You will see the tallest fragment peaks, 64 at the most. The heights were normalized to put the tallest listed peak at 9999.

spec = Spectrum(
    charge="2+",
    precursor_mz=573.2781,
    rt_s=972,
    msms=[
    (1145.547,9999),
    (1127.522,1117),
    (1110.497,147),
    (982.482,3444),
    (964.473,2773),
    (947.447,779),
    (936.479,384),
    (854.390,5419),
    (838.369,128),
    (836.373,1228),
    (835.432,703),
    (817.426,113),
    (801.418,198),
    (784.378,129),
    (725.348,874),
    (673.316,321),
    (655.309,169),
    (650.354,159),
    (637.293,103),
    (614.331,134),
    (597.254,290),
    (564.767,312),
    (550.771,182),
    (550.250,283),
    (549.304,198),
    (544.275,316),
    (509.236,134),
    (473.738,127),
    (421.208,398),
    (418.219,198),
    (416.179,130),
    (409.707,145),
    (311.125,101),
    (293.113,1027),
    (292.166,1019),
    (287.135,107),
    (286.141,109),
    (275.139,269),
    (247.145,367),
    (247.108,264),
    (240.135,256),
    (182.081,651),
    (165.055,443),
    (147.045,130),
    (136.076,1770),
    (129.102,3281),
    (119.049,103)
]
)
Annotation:
- 182.081: y1 +Y
- 311.125: y2 +E
- 597.254: y5 +TGQ
- 725.348: y6 +K
- 854.390: y7 +E
- 982.482: y8 +K
- 292.166: b2 +YK
- 421.208: b3 +E
- 549.304: b4 +K
- 650.354: b5 +T
- 835.432: b7 +GQ
- 418.219: b7++
- 964.473: b8 +E
- 293.113: y2-H2O
- 836.373: y7-H2O
- 275.139: b2-NH3
- 817.426: b7-H2O
- 409.707: b7-NH3++
- 947.447: b8-NH3
- 473.738: b8-H2O++
- 936.479: a8
- 564.767: precursor-NH3++
- 1145.547: precursor
- 287.135: internal-TGQ
- 416.179: internal-TGQE
- 136.076: imm. Y
Potential peptides:
1. YKEKTGQEY 99%
Formula: C51H76N12O18
Monoisotopic mass: 1144.5401 Da
Intensity explained: 80%
Neutral mass: 1144.542 Da
Residues whose order the peaks leave open: G6-Q7

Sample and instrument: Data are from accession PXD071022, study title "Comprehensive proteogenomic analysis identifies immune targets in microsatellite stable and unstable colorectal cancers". Source organism: Homo sapiens. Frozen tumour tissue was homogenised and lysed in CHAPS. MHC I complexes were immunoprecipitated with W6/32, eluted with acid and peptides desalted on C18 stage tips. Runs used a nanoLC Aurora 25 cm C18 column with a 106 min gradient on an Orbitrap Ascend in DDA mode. Conditions of this sample: material: primary tumor tissue (colon); clinical group: colorectal adenocarcinoma; extract: HLA class I peptides (W6/32 immunoprecipitation). The peptides under study were measured in the absence of a protease digestion step. These spectra were measured on Orbitrap Ascend.